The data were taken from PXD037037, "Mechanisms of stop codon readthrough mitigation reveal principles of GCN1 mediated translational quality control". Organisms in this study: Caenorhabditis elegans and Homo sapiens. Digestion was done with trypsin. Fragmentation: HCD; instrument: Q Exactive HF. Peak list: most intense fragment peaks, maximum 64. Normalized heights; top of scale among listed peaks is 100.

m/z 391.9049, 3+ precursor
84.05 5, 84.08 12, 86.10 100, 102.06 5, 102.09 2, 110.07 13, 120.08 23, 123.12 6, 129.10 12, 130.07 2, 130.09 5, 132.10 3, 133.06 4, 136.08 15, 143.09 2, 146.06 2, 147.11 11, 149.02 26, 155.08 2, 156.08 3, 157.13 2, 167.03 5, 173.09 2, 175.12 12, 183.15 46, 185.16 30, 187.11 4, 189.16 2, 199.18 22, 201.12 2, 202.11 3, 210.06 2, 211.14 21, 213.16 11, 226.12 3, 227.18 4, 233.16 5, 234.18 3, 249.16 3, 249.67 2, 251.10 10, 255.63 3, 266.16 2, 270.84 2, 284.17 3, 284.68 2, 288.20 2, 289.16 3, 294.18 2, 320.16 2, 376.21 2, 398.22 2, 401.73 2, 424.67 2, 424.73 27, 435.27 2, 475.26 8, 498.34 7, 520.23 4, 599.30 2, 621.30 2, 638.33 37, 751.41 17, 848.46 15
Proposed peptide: VLLPIYK[Carboxymethyl]NR, moderate
Measured neutral mass: 1172.693 Da
Assigned peaks:
Imm-L/I 86.10
Imm-Y 136.08
y1 175.12
internal LP-CO 183.15
a2 185.16
internal LL-CO 199.18
internal LP 211.14
b2 213.16
internal LL 227.18
y2 289.16
y5(2+) 376.21
y6(2+) 424.73
y3 475.26
y4-NH3 621.30
y4 638.33
y5 751.41
y6 848.46